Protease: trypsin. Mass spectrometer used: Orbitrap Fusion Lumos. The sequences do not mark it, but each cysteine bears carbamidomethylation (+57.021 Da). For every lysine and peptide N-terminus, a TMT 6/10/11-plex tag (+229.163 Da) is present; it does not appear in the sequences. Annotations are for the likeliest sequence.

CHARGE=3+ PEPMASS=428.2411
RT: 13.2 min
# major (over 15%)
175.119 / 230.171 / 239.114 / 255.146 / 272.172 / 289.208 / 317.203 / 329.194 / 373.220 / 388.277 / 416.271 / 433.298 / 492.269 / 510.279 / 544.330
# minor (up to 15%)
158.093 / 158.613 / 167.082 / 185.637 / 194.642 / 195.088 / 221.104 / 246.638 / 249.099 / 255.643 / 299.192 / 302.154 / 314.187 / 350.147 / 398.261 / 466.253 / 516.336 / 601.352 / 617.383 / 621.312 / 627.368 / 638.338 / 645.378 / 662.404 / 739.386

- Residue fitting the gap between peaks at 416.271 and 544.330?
  Here the gap is 128.059, a match for glutamine (Q) with its residue mass of 128.059.

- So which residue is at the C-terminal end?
  R (arginine).

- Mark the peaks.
  y_1 175.12, y_2 272.17, y_3 373.22, y_4 510.28, y_4++ 255.64, y_5 638.34, y_6 739.39, b_1 317.20, b_2 416.27, b_3 544.33, b_4 645.38, y_1-NH3 158.09, y_2-NH3 255.15, y_4-H2O 492.27, y_4-H2O++ 246.64, y_5-NH3 621.31, b_2-H2O 398.26, b_4-H2O 627.37, a_1 289.21, a_2 388.28, a_3 516.34, a_4 617.38, internal HT-H2O 221.10, internal HT 239.11, intact tag 230.17

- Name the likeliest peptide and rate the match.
  SVQTQHTPR
Match confidence: 0.99
Not ruled out: none

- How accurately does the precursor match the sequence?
  Taking 428.2404 as the calculated m/z, the error equals +1.7 ppm.

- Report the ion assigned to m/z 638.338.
  Peak m/z 638.338 -> y_5: the last 5 residues (QHTPR), charge 1+.

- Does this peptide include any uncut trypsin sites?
  Zero missed sites.

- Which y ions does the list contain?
  y1, y2, y3, y4, y5 and y6.